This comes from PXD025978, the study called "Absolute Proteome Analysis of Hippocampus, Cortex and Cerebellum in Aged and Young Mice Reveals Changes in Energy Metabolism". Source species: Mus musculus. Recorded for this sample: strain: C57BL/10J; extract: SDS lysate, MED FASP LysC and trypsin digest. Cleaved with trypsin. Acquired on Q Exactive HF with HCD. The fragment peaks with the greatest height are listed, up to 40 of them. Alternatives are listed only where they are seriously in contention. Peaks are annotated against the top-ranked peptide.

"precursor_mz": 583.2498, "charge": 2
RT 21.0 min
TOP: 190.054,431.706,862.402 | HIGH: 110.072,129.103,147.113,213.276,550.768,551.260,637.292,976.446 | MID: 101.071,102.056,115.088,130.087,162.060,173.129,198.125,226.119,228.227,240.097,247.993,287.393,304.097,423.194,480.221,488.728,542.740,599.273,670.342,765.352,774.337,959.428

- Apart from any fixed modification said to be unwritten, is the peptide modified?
  Yes. Modification list: acetylation on the N-terminus and oxidation on M1.

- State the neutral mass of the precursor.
  In daltons, 1164.485, from (m/z − 1.00728) × 2.

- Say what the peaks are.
  b1 (190.054); y8 (862.402); y8++ (431.706); y1-H2O (129.103); y6 (637.292); y9 (976.446); y1 (147.113); y9++ (488.728); y1-NH3 (130.087); y7 (765.352); b2 (304.097); a1 (162.060); int PQ (226.119); y9-NH3 (959.428); Q immonium (101.071); y8-NH3++ (423.194); int PQ-CO (198.125); b2-CH4SO (240.097)

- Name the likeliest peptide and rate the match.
  [+42.0106]-M[+15.9949]NPQCARCGK 0.98

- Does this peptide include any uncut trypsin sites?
  The chain stayed uncut after R7, which makes 1.

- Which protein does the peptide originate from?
  LIM zinc-binding domain-containing Nebulette (Nebl, Q9DC07), residues 1 to 10.